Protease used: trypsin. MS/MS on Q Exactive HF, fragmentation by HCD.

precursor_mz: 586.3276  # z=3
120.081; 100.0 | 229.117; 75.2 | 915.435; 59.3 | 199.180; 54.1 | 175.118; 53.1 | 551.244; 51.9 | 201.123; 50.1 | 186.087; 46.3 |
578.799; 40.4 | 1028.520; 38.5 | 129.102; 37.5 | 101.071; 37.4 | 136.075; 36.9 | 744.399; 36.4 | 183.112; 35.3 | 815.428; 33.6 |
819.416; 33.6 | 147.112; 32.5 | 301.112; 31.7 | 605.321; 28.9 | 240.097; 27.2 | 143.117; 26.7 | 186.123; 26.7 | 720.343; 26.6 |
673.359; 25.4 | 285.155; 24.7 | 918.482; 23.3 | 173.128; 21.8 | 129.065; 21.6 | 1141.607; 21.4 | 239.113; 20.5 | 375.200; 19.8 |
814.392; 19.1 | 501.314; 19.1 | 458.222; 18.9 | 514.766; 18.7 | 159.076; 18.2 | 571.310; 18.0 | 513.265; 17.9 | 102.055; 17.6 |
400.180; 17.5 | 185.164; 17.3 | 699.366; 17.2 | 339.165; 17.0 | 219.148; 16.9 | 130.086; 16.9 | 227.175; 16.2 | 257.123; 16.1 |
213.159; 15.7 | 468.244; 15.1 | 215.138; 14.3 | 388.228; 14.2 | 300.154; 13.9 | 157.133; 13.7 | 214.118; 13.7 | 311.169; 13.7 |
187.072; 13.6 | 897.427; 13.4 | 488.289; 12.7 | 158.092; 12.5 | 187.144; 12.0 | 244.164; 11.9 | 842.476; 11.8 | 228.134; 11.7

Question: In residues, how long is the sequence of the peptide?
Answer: Residue count: 17.

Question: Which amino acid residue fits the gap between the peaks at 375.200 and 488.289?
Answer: Here the gap is 113.089, a match for leucine or isoleucine (L/I) with its residue mass of 113.084.

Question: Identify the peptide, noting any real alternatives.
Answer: {"FVQLVQQVAAGDLAAAR": "99%"}

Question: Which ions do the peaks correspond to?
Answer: 175.118 -> y1, 388.228 -> y4, 501.314 -> y5, 673.359 -> y7, 744.399 -> y8, 815.428 -> y9, 375.200 -> b3, 488.289 -> b4, 158.092 -> y1-NH3, 513.265 -> y11-NH3++, 219.148 -> a2, 214.118 -> AAA internal, 300.154 -> DLA internal, 101.071 -> Imm-Q, 120.081 -> Imm-F

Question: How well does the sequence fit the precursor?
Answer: Calculated m/z: 586.3283; error: -1.2 ppm.

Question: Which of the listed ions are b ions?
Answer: b3 and b4.

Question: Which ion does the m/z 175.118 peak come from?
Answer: What appears at m/z 175.118 is y1, namely the last residue (R), charge 1+.

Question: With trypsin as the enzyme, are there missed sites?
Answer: There are none.